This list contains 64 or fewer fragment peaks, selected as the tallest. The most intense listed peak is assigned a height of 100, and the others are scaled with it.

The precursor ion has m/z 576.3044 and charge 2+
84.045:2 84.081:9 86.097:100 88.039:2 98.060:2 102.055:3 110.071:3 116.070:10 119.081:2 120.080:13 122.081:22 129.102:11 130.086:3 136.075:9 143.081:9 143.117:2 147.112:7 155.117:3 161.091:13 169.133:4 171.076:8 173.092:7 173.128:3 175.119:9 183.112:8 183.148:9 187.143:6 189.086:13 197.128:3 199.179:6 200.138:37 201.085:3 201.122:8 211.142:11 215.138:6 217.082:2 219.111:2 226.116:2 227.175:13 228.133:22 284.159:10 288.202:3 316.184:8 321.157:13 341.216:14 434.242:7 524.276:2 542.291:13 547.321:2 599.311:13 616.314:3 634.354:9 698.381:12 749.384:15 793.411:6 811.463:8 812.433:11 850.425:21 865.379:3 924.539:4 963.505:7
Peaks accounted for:
* 86.10 = immonium L/I
* 850.43 = y_7
* 749.38 = y_6
* 161.09 = a_2
* 321.16 = y_2
* 189.09 = b_2
* 129.10 = y_1-18
* 284.16 = b_3-18
* 84.08 = immonium K-17
* 634.35 = y_5
* 316.18 = internal TLT
* 171.08 = b_2-18
* 434.24 = y_3
* 147.11 = y_1
* 963.51 = y_8
* 130.09 = y_1-17
* 547.32 = y_4
* 524.28 = y_9-17^2
* 88.04 = immonium D
Sequences that fit:
1) STLTDSLIC(pam)K, probability 90%
Modified residues: propionamide on C9
Molecular formula: C48H86N12O18S
Theoretical neutral mass: 1150.5904 Da
Matched intensity: 44%
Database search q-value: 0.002
Observed mass: 1150.594 Da
Order not shown by the fragments: S1-T2

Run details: Sample conditions: organism: marine phytoplankton community (marine metagenome); material: seawater particulate biomass on GFF filter; setting: coastal Antarctic surface ocean, shipboard incubation. Protein cleavage by trypsin. Mass spectrometer: Orbitrap Fusion.